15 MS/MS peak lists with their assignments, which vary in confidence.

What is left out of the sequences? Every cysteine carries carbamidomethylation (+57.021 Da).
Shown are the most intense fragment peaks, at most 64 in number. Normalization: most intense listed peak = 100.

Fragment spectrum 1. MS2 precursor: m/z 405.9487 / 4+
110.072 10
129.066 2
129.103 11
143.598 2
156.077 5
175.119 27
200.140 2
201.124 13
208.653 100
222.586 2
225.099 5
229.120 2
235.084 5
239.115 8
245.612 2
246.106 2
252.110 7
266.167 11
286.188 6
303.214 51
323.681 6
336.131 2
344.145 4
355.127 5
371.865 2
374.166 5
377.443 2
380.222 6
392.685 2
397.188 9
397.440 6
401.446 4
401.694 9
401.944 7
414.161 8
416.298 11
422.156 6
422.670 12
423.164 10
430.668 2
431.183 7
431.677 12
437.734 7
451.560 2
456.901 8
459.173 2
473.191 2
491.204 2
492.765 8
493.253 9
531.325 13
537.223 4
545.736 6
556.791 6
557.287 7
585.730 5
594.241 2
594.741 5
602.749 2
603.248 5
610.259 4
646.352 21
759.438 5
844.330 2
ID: NHTHQQ(deam)DIDDLKR
Conf.: 0.50
Close rivals: NHTHQ(deam)QDIDDLKR (0.35); N(deam)HTHQQDIDDLKR (0.10)
Explained peaks, taking the likeliest candidate: Imm-H = 110.072; y2-NH3^2 = 143.598; y1 = 175.119; y3-NH3^2 = 200.140; DI-CO internal = 201.124; y3^2 = 208.653; DI internal = 229.120; b2-NH3 = 235.084; HT internal = 239.115; b4^2 = 245.612; b2 = 252.110; y4^2 = 266.167; y2-NH3 = 286.188; y2 = 303.214; y5^2 = 323.681; b3-NH3 = 336.131; DID internal = 344.145; b6^2 = 374.166; y6^2 = 380.222; parent-H2O^4 = 401.446; parent-NH3^4 = 401.694; parent-NH3^4 iso1 = 401.944; y3 = 416.298; b7-H2O^2 = 422.670; b7-NH3^2 = 423.164; b7^2 = 431.677; y7^2 = 437.734; DIDD internal = 459.173; b4-NH3 = 473.191; y8-H2O^2 = 493.253; y4 = 531.325; b9-NH3^2 = 537.223; b9^2 = 545.736; y9-H2O^2 = 557.287; b10-H2O^2 = 594.241; b10^2 = 603.248; y5 = 646.352; y6 = 759.438; b7-H2O = 844.330

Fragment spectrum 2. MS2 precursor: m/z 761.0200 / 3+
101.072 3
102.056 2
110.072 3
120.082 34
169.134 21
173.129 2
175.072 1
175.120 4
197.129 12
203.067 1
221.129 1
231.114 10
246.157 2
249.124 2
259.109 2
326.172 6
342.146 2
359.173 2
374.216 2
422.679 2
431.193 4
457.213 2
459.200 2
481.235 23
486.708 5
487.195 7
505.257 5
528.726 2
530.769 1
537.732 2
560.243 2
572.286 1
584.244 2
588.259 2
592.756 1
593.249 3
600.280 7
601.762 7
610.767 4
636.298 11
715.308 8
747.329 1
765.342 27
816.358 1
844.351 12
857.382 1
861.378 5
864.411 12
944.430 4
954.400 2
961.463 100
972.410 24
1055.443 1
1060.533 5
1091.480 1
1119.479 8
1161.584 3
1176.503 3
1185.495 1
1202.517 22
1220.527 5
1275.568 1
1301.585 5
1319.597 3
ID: DSFHLDEQFTVPVEMMQAR isolated at M+1
Conf.: 0.90
Close rivals: n/a
Explained peaks: Imm-Q = 101.072; Imm-E = 102.056; Imm-H = 110.072; Imm-F = 120.082; VP-CO internal = 169.134; a2 = 175.072; y1 = 175.120; VP internal = 197.129; b2 = 203.067; FT-CO internal = 221.129; FT-H2O internal = 231.114; y2 = 246.157; FT internal = 249.124; PVE internal = 326.172; y3 = 374.216; b7^2 = 422.679; PVEM internal = 457.213; a4 = 459.200; y8^2 = 481.235; b8^2 = 486.708; b4 = 487.195; y4 = 505.257; y9^2 = 530.769; b9^2 = 560.243; y10-H2O^2 = 572.286; b5 = 600.280; b10-H2O^2 = 601.762; b10^2 = 610.767; y5 = 636.298; b6 = 715.308; y6-H2O = 747.329; y6 = 765.342; a7 = 816.358; b7 = 844.351; y7 = 864.411; y8-NH3 = 944.430; b8-H2O = 954.400; y8 = 961.463; b8 = 972.410; y9 = 1060.533; a9 = 1091.480; b9 = 1119.479; y10 = 1161.584; b10-H2O = 1202.517; b10 = 1220.527; b11-H2O = 1301.585; b11 = 1319.597

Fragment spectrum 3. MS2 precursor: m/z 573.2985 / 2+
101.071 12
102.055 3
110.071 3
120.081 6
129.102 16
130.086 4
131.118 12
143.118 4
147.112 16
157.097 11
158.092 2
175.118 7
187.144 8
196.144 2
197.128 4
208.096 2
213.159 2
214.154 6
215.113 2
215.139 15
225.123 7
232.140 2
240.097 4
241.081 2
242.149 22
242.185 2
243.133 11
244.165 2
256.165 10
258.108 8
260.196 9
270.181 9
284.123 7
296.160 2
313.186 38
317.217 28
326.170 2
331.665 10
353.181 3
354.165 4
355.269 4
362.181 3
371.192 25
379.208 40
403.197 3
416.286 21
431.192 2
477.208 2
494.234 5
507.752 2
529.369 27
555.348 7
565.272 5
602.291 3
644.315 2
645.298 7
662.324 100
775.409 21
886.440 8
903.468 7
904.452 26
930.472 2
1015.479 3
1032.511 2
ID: LQQ(deam)LPADFGR
Conf.: 0.95
Close rivals: n/a
Explained peaks: Imm-Q = 101.071; Imm-F = 120.081; y1-NH3 = 158.092; y1 = 175.118; a2 = 214.154; y2-NH3 = 215.113; Q(deam)L-CO internal = 215.139; b2-NH3 = 225.123; y2 = 232.140; b2 = 242.149; Q(deam)L internal = 243.133; QQ(deam) internal = 258.108; PAD internal = 284.123; y6^2 = 331.665; b3-H2O = 353.181; b3-NH3 = 354.165; y3-NH3 = 362.181; b3 = 371.192; y3 = 379.208; PADF internal = 431.192; y4-NH3 = 477.208; y4 = 494.234; y9-H2O^2 = 507.752; y5 = 565.272; y6-H2O = 644.315; y6-NH3 = 645.298; y6 = 662.324; y7 = 775.409; y8-H2O = 886.440; y8 = 904.452; y9-NH3 = 1015.479; y9 = 1032.511

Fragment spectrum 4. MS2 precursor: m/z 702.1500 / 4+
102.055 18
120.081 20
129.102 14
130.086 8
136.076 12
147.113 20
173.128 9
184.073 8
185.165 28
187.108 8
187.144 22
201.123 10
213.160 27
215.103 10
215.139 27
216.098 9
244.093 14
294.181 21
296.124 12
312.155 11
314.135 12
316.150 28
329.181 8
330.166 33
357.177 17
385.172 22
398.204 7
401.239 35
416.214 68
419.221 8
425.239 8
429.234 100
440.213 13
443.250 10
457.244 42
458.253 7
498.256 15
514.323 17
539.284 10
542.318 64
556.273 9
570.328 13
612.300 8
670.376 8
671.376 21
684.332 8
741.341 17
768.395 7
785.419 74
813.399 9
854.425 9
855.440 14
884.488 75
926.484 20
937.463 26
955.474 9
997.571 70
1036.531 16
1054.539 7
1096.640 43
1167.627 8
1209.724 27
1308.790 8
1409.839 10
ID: ITDVIPSEAINELTVLVLVNTIYFK isolated at M+1
Conf.: 0.90
Close rivals: n/a
Explained peaks: Imm-E = 102.055; Imm-F = 120.081; y1-H2O = 129.102; y1-NH3 = 130.086; Imm-Y = 136.076; y1 = 147.113; TV-CO internal = 173.128; VI-CO internal = 185.165; DV-CO internal = 187.108; a2 = 187.144; TV internal = 201.123; VI internal = 213.160; DV internal = 215.103; b2 = 215.139; NT internal = 216.098; NE internal = 244.093; y2 = 294.181; PSE-H2O internal = 296.124; b3-H2O = 312.155; PSE internal = 314.135; TDV internal = 316.150; NTI internal = 329.181; b3 = 330.166; INE internal = 357.177; PSEA internal = 385.172; a4 = 401.239; DVIP internal = 425.239; b4 = 429.234; y3-NH3 = 440.213; ELTV internal = 443.250; y3 = 457.244; PSEAI internal = 498.256; a5 = 514.323; b5 = 542.318; y4 = 570.328; PSEAIN internal = 612.300; y5 = 671.376; y6-NH3 = 768.395; y6 = 785.419; b8 = 855.440; y7 = 884.488; b9 = 926.484; y8 = 997.571; y9 = 1096.640; y10 = 1209.724; y11 = 1308.790; y12 = 1409.839

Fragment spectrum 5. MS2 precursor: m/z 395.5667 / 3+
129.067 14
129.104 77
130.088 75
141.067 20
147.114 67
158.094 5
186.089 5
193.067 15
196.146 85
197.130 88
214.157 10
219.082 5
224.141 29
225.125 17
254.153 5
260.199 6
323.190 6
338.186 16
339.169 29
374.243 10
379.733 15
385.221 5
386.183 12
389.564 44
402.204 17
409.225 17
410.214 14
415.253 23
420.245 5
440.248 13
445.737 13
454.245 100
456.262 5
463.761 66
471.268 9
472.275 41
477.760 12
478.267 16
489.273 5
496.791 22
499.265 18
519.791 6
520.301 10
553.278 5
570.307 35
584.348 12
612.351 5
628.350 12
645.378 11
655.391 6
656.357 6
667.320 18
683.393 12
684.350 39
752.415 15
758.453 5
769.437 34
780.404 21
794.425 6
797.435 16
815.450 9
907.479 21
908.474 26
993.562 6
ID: QLNAIRDNIK
Conf.: 0.99
Close rivals: n/a
Explained peaks: y1-H2O = 129.104; y1-NH3 = 130.088; y1 = 147.114; NA-CO internal = 158.094; NA internal = 186.089; a2 = 214.157; b2-H2O = 224.141; b2-NH3 = 225.125; y2 = 260.199; y5^2 = 323.190; b3-H2O = 338.186; b3-NH3 = 339.169; y3 = 374.243; y6^2 = 379.733; IRD internal = 385.221; RDN internal = 386.183; parent-H2O^3 = 389.564; b4-H2O = 409.225; b4-NH3 = 410.214; y7^2 = 415.253; b8-H2O^2 = 454.245; AIRD internal = 456.262; y8-NH3^2 = 463.761; y4-H2O = 471.268; y8^2 = 472.275; y4 = 489.273; IRDN internal = 499.265; b9^2 = 519.791; y9-NH3^2 = 520.301; y5-NH3 = 628.350; y5 = 645.378; y6 = 758.453; b7-NH3 = 794.425; b8-H2O = 907.479; b8-NH3 = 908.474

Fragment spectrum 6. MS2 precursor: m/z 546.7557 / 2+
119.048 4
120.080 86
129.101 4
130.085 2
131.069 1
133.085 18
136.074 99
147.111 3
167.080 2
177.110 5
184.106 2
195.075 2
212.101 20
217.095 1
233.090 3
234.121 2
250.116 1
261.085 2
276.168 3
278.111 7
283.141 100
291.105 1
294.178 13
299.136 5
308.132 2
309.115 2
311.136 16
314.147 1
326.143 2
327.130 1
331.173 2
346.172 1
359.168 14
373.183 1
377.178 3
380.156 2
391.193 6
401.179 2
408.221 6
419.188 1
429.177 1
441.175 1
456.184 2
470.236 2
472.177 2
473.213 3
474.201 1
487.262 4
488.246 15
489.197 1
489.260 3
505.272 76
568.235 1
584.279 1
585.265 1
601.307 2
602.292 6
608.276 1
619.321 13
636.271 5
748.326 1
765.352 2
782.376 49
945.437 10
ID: FYYNPNFK
Conf.: 0.99
Close rivals: n/a
Explained peaks: Imm-F = 120.080; y1-H2O = 129.101; y1-NH3 = 130.085; Imm-Y = 136.074; y1 = 147.111; NP-CO internal = 184.106; NP internal = 212.101; YN-CO internal = 250.116; y2-H2O = 276.168; YN internal = 278.111; a2 = 283.141; y2 = 294.178; YY-CO internal = 299.136; b2 = 311.136; NPN internal = 326.143; YY internal = 327.130; PNF internal = 359.168; y3-NH3 = 391.193; y3 = 408.221; YYN internal = 441.175; b3-H2O = 456.184; NPNF internal = 473.213; b3 = 474.201; y4-H2O = 487.262; y4-NH3 = 488.246; y4 = 505.272; y5-NH3 = 602.292; y6-NH3 = 765.352; y6 = 782.376; y7 = 945.437

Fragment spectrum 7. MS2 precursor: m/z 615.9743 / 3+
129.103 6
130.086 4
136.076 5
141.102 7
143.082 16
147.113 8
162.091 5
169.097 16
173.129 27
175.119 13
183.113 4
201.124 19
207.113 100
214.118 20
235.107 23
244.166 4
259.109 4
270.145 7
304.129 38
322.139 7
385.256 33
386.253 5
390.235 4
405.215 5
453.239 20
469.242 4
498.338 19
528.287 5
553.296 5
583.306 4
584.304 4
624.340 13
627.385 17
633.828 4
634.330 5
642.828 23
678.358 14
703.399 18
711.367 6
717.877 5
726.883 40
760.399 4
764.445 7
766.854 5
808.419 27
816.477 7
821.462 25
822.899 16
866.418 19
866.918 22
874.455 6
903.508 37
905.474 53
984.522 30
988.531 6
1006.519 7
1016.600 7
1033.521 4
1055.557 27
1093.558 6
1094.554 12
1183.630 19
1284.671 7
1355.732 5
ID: SFSAPATQAYGHEIPLR isolated at M+1
Conf.: 0.90
Close rivals: n/a
Explained peaks: Imm-Y = 136.076; AP-CO internal = 141.102; AP internal = 169.097; y1 = 175.119; a2 = 207.113; b2 = 235.107; PAT internal = 270.145; b3-H2O = 304.129; b3 = 322.139; y3 = 385.256; PATQA internal = 469.242; y4 = 498.338; y9^2 = 528.287; y10-H2O^2 = 583.306; y5 = 627.385; y11-H2O^2 = 633.828; y11-NH3^2 = 634.330; y11^2 = 642.828; y12^2 = 678.358; y13-H2O^2 = 717.877; y13^2 = 726.883; y6 = 764.445; y7 = 821.462; y8 = 984.522; y9 = 1055.557; y10 = 1183.630; y11 = 1284.671; y12 = 1355.732

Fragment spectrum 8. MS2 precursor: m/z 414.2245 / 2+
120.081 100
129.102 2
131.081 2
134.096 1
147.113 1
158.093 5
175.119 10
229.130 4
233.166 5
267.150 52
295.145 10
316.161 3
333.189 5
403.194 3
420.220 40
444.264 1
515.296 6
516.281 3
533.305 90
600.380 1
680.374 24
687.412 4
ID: FFLSSAR
Conf.: 0.99
Close rivals: n/a
Explained peaks: Imm-F = 120.081; y1-NH3 = 158.093; y1 = 175.119; y2-NH3 = 229.130; a2 = 267.150; b2 = 295.145; y3-NH3 = 316.161; y3 = 333.189; y4-NH3 = 403.194; y4 = 420.220; y5-H2O = 515.296; y5-NH3 = 516.281; y5 = 533.305; y6 = 680.374

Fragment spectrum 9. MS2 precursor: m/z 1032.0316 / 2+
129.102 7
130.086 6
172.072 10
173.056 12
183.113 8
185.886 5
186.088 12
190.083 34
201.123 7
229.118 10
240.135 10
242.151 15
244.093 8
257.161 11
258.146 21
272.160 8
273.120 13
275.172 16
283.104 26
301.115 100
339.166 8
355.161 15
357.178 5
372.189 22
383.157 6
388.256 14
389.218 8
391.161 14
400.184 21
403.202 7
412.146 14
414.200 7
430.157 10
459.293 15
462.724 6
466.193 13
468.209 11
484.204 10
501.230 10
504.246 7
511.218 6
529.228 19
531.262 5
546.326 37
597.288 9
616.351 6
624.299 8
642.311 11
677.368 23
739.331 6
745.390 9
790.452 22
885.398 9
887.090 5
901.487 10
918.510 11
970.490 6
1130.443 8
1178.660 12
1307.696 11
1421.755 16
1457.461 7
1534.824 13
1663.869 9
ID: N(deam)GQVELNEFLQLMSAIQK
Conf.: 0.90
Close rivals: NGQ(deam)VELNEFLQLMSAIQK (0.05)
Explained peaks, taking the likeliest candidate: y1-H2O = 129.102; y1-NH3 = 130.086; b2 = 173.056; GQ internal = 186.088; VE-CO internal = 201.123; VE internal = 229.118; LQ internal = 242.151; NE internal = 244.093; y2-H2O = 257.161; y2-NH3 = 258.146; SAI internal = 272.160; a3 = 273.120; y2 = 275.172; b3-H2O = 283.104; b3 = 301.115; QVE-H2O internal = 339.166; QVE internal = 357.178; a4 = 372.189; b4-NH3 = 383.157; y3 = 388.256; FLQ internal = 389.218; NEF internal = 391.161; b4 = 400.184; LMSA internal = 403.202; GQVE internal = 414.200; y4 = 459.293; a5 = 501.230; LNEF internal = 504.246; b5-H2O = 511.218; b5 = 529.228; y5 = 546.326; b6-H2O = 624.299; b6 = 642.311; y6 = 677.368; b7-NH3 = 739.331; y7 = 790.452; b8 = 885.398; y8-NH3 = 901.487; y8 = 918.510; y10 = 1178.660; y11 = 1307.696; y12 = 1421.755; y13 = 1534.824; y14 = 1663.869

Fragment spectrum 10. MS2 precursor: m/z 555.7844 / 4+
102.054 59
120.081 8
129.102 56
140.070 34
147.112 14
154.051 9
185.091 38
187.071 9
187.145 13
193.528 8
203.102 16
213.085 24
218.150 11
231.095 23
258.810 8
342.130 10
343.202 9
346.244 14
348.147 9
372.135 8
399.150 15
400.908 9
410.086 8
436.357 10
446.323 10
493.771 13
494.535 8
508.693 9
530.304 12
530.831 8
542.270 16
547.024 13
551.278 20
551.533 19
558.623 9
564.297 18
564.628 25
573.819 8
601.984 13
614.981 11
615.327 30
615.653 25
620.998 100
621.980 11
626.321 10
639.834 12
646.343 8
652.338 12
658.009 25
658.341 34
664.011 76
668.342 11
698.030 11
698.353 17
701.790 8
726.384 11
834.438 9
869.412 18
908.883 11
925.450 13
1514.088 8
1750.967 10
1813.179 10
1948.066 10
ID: ETEGLRQEMSKDLEEVKAK
Conf.: 0.99
Close rivals: n/a
Explained peaks: a1 = 102.054; y1-H2O = 129.102; y1 = 147.112; EG internal = 187.071; a2 = 203.102; b2-H2O = 213.085; y2 = 218.150; b2 = 231.095; b3-H2O = 342.130; y3 = 346.244; b4-H2O = 399.150; y9^2 = 530.304; parent-H2O^4 = 551.278; parent-H2O^4 iso1 = 551.533; y14^3 = 564.297; y14^3 iso1 = 564.628; y10^2 = 573.819; y16^3 = 620.998; y17^3 = 664.011

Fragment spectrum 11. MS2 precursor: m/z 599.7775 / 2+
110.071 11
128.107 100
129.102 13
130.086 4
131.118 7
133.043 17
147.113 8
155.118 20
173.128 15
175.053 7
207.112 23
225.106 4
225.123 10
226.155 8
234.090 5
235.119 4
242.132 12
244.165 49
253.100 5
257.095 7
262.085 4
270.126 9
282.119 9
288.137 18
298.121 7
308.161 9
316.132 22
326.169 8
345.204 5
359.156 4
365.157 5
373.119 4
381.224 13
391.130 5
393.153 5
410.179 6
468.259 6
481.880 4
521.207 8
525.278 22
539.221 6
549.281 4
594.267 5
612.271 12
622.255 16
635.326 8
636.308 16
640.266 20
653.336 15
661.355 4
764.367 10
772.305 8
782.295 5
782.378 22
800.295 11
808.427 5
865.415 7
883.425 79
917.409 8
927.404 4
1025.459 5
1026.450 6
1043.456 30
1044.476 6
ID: (ac)-LCTEQGSHPK
Conf.: 0.99
Close rivals: n/a
Explained peaks: Imm-H = 110.071; a1 = 128.107; y1-H2O = 129.102; y1-NH3 = 130.086; Imm-C(cam) = 133.043; y1 = 147.113; y2-H2O = 226.155; CT-CO internal = 234.090; HP internal = 235.119; y2 = 244.165; CT internal = 262.085; GSH internal = 282.119; a2 = 288.137; b2-H2O = 298.121; b2 = 316.132; TEQ internal = 359.156; CTE-H2O internal = 373.119; y3 = 381.224; CTE internal = 391.130; QGSH internal = 410.179; y4 = 468.259; y5 = 525.278; y6-H2O = 635.326; y6-NH3 = 636.308; y6 = 653.336; y7-H2O = 764.367; y7 = 782.378; y8-H2O = 865.415; y8 = 883.425; y9 = 1043.456

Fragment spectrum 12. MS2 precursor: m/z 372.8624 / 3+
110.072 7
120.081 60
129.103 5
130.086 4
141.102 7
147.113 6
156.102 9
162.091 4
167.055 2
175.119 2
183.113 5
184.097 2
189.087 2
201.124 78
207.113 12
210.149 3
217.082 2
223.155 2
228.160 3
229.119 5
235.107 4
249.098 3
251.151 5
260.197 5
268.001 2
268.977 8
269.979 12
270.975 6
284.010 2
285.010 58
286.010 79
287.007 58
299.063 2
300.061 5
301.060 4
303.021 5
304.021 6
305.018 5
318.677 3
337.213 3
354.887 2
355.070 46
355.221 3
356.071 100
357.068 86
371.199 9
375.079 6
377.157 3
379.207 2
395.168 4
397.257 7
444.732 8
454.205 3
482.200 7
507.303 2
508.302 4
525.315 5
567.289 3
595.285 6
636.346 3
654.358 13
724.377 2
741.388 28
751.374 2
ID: DIFSEQHLK
Conf.: 0.99
Close rivals: n/a
Explained peaks: Imm-H = 110.072; Imm-F = 120.081; y1-H2O = 129.103; y1-NH3 = 130.086; y1 = 147.113; a2 = 201.124; b2 = 229.119; y2 = 260.197; y5-H2O^2 = 318.677; y6^2 = 371.199; EQH-H2O internal = 377.157; QHL internal = 379.207; EQH internal = 395.168; y3 = 397.257; y7^2 = 444.732; SEQH internal = 482.200; y4-H2O = 507.303; y4 = 525.315; y5-H2O = 636.346; y5 = 654.358; y6 = 741.388

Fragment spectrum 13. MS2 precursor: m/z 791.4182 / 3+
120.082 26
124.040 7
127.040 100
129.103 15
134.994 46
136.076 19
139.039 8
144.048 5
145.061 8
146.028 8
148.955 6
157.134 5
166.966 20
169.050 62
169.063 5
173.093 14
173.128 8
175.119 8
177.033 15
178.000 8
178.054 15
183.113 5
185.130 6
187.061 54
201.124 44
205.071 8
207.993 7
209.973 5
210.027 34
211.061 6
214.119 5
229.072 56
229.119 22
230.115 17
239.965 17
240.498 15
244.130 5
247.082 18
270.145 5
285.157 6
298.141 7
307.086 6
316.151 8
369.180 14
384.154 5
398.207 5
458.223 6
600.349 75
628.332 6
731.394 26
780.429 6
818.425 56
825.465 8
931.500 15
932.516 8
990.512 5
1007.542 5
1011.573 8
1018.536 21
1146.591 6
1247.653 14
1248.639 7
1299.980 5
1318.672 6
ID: DLSAAGIGLLAAATQSLSMPASLGR isolated at M+1
Conf.: 0.90
Close rivals: n/a
Explained peaks: y1 = 175.119; a2 = 201.124; AAA internal = 214.119; b2 = 229.119; SAA internal = 230.115; AAT internal = 244.130; b3-H2O = 298.141; b3 = 316.151; b4-H2O = 369.180; b5 = 458.223; y6 = 600.349; b7 = 628.332; y7 = 731.394; b9-H2O = 780.429; y8 = 818.425; y9 = 931.500; y10 = 1018.536; y11 = 1146.591; y12 = 1247.653; y13 = 1318.672

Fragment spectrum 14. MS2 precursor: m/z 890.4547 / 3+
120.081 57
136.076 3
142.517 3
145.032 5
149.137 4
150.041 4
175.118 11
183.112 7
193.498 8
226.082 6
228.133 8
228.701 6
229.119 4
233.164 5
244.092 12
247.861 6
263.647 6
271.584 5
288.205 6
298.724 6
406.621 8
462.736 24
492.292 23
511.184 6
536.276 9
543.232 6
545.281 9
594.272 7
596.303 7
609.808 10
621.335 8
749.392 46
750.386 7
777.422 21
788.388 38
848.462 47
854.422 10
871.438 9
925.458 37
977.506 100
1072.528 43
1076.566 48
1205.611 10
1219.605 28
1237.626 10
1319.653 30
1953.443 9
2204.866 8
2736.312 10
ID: QPFTHFLAFFLNEVEVQEGFLR isolated at M+1
Conf.: 0.90
Close rivals: n/a
Explained peaks: Imm-F = 120.081; y1 = 175.118; NE-H2O internal = 226.082; LN internal = 228.133; EV internal = 229.119; NE internal = 244.092; y2 = 288.205; b8-H2O^2 = 462.736; y4 = 492.292; b9-H2O^2 = 536.276; b9^2 = 545.281; b5-NH3 = 594.272; b10-H2O^2 = 609.808; y5 = 621.335; y6 = 749.392; b13-NH3^2 = 788.388; y7 = 848.462; b7-NH3 = 854.422; b7 = 871.438; b8-NH3 = 925.458; y8 = 977.506; b9-NH3 = 1072.528; y9 = 1076.566; y10 = 1205.611; b10-NH3 = 1219.605; y11 = 1319.653

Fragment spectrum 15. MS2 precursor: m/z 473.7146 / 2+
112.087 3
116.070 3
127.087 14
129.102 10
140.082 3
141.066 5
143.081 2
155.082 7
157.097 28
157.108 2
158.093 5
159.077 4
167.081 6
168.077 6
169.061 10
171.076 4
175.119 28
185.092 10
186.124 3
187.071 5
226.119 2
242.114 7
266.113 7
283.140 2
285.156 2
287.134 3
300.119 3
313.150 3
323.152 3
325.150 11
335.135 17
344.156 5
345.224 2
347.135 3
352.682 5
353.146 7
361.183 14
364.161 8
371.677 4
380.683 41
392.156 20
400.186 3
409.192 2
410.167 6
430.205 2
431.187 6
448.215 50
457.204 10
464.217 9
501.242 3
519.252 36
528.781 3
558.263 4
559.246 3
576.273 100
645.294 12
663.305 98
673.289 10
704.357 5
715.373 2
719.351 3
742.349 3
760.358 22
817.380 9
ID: Q(deam)GPSGASGER
Conf.: 0.99
Close rivals: n/a
Explained peaks: Imm-R-NH3 = 112.087; GP-CO internal = 127.087; GP internal = 155.082; PS-CO internal = 157.097; y1-H2O = 157.108; y1-NH3 = 158.093; a2 = 159.077; PS-H2O internal = 167.081; b2-H2O = 169.061; y1 = 175.119; PS internal = 185.092; b2 = 187.071; GPS internal = 242.114; b3-H2O = 266.113; y2-NH3 = 287.134; PSGA internal = 313.150; y7-H2O^2 = 323.152; y3-NH3 = 344.156; b4-H2O = 353.146; y3 = 361.183; y8-H2O^2 = 371.677; y8^2 = 380.683; y9-H2O^2 = 400.186; y9^2 = 409.192; b5-H2O = 410.167; y4-H2O = 430.205; y4-NH3 = 431.187; y4 = 448.215; PSGASG internal = 457.204; y5-H2O = 501.242; y5 = 519.252; y6-H2O = 558.263; y6-NH3 = 559.246; y6 = 576.273; y7-H2O = 645.294; y7 = 663.305; y8-H2O = 742.349; y8 = 760.358; y9 = 817.380

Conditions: This sample is of Homo sapiens origin. Proteolysis: trypsin. Dissociation method: HCD.